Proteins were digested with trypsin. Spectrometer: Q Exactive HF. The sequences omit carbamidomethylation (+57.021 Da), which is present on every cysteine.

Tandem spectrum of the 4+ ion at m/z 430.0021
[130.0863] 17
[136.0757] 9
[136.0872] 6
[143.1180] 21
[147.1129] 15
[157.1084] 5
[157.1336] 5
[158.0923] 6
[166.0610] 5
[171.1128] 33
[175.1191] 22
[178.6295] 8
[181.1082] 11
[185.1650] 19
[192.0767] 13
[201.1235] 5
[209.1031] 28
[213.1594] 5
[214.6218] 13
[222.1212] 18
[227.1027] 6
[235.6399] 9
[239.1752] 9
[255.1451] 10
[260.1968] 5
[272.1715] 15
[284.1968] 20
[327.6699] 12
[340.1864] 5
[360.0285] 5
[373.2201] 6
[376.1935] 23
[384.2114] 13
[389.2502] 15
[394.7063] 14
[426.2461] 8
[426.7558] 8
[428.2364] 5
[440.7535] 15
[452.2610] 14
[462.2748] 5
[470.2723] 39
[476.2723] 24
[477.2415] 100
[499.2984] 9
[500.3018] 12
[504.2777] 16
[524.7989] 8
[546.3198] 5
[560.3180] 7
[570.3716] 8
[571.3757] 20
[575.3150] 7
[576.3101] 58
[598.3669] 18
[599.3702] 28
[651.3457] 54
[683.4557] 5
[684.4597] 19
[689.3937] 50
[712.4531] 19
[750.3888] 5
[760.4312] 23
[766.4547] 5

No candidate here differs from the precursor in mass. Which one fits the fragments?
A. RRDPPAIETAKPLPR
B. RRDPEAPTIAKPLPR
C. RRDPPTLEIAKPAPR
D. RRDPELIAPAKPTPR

Answer: D

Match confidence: 99%
Annotated peaks:
mz,ion
470.27,y4
476.27,b8^2
175.12,y1
598.37,y5
440.75,b7^2
272.17,y2
452.26,y4-H2O
384.21,b6^2
214.62,b3^2
327.67,b5^2
255.15,y2-NH3
235.64,y4^2
524.80,b9^2
560.32,b10^2
158.09,y1-NH3
373.22,y3
750.39,b6-NH3
428.24,b3
340.19,PEL internal
157.11,b2^2
766.45,y7